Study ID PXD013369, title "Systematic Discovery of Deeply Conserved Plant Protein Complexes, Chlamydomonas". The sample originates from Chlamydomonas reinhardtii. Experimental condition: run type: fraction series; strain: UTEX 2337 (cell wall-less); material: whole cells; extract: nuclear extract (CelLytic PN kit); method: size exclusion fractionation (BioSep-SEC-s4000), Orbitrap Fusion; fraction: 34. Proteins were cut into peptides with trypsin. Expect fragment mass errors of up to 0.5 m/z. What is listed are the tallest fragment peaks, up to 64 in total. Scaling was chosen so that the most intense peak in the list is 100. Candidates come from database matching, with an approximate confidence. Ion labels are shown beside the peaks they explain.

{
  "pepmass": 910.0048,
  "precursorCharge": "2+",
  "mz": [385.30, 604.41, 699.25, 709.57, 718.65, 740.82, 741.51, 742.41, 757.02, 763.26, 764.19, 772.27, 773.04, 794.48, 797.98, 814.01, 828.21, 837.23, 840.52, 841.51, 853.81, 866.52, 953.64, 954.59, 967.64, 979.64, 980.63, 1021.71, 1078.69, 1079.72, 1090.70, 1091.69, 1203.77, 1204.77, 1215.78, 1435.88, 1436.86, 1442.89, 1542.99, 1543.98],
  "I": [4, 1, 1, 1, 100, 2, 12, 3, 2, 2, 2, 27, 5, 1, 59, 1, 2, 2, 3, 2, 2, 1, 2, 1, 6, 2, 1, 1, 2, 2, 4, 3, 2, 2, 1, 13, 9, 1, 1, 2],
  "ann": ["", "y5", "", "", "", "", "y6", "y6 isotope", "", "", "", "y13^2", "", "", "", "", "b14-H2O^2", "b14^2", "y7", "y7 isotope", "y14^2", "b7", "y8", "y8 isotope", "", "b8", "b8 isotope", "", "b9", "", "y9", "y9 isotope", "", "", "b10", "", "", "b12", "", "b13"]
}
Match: IYPLELHIVHQVTEK
Assignment confidence: almost certain
Lower-ranked matches: none
Formula: C85H135N21O23
Theoretical neutral mass: 1818.0040 Da
Explained intensity: 26%
Backbone bonds with an ion: 10 of 14
Source protein: Carbonic anhydrase 1 (CAH1, P20507)
Position in protein: 176-190
Protein's organism: Chlamydomonas reinhardtii
Precursor neutral mass: 1817.995 Da
Order not shown by the fragments: P3-L6, Q11-V12